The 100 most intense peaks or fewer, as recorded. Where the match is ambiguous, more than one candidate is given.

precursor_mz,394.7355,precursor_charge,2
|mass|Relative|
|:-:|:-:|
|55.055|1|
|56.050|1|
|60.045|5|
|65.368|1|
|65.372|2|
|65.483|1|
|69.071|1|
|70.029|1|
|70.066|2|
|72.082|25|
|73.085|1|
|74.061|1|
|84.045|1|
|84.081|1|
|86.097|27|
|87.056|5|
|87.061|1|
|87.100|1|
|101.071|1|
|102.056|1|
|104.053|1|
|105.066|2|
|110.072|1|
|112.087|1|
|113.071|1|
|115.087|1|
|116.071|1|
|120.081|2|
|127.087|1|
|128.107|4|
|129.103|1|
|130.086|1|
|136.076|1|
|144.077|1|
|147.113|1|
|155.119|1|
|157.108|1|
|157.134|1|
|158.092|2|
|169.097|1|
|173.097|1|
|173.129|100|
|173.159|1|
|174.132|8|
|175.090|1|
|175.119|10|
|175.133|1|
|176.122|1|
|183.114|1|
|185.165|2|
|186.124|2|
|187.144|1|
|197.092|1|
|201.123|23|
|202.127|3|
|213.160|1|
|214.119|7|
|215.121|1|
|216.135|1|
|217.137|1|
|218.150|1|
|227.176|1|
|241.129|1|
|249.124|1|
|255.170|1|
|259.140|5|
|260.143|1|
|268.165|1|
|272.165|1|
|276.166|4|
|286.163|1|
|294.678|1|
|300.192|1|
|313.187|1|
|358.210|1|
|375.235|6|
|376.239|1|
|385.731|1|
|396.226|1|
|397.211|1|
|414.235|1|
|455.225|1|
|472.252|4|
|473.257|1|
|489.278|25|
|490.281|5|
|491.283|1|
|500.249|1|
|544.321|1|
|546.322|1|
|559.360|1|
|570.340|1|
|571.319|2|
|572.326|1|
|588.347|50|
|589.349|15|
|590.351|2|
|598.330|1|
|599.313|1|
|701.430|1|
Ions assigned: 173.129 a2 | 588.347 y5 | 86.097 imm. L/I | 489.278 y4 | 72.082 imm. V | 201.123 b2 | 589.349 y5 M+1 | 175.119 y1 | 174.132 a2 M+1 | 214.119 VN internal | 375.235 y3 | 259.140 y2-NH3 | 490.281 y4 M+1 | 87.056 imm. N | 60.045 a1 | 276.166 y2 | 472.252 y4-NH3 | 202.127 b2 M+1 | 185.165 IV-CO internal | 186.124 VN-CO internal | 590.351 y5 M+2 | 571.319 y5-NH3 | 158.092 y1-NH3 | 358.210 y3-NH3 | 313.187 VNV internal | 112.087 imm. R-NH3 | 74.061 imm. T | 73.085 imm. V M+1 | 87.100 imm. L/I M+1 | 376.239 y3 M+1 | 300.192 b3 | 213.160 IV internal | 473.257 y4-NH3 M+1 | 414.235 b4 | 215.121 VN internal M+1 | 260.143 y2-NH3 M+1 | 294.678 y5++ | 286.163 y5-NH3++ | 570.340 y5-H2O | 491.283 y4 M+2 | 176.122 y1 M+1 | 385.731 precursor-H2O++ | 572.326 y5-NH3 M+1 | 157.108 y1-H2O | 397.211 b4-NH3 | 183.114 b2-H2O | 701.430 y6
Peptide: SIVNVTR
Probability correct: 99%
Modified residues: none; Monoisotopic mass: 787.4552 Da; Error: +1.6 ppm; Intensity explained: 88%; Cleavages seen: 6 of 6; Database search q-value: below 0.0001; Stretches of unproven order: none

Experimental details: Enzyme: trypsin. MS2 fragmentation method: HCD.